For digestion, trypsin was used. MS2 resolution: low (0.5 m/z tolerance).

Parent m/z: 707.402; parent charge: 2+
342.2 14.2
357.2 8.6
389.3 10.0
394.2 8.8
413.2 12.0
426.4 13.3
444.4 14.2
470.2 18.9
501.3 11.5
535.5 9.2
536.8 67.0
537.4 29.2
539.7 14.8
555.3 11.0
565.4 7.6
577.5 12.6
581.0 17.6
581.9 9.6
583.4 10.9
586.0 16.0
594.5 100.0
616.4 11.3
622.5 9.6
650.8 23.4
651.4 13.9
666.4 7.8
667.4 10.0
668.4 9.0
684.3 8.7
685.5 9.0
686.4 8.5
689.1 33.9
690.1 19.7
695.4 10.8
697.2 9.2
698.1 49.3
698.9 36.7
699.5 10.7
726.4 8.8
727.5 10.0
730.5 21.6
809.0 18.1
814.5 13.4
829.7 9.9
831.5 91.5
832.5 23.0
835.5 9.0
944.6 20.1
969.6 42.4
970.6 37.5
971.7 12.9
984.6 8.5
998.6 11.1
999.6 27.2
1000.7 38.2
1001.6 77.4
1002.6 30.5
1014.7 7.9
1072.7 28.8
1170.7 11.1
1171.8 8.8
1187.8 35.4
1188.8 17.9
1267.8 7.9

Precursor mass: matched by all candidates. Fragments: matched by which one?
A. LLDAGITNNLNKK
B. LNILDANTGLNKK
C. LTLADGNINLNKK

Choice A, LLDAGITNNLNKK.

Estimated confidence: 99%
Explained peaks:
594.5 → y11²⁺
831.5 → y7
1001.6 → y9
536.8 → y10²⁺
698.1 → precursor-H2O²⁺
1187.8 → y11
1002.6 → y9 M+1
1072.7 → y10
832.5 → y7 M+1
730.5 → y6
944.6 → y8
470.2 → b5
1188.8 → y11 M+1
342.2 → b3
814.5 → y7-NH3
413.2 → b4
501.3 → y9²⁺
616.4 → y5
1170.7 → y11-NH3
583.4 → b6
389.3 → y3
1171.8 → y11-NH3 M+1
684.3 → b7
984.6 → y9-NH3
1267.8 → b12
666.4 → b7-H2O
565.4 → b6-H2O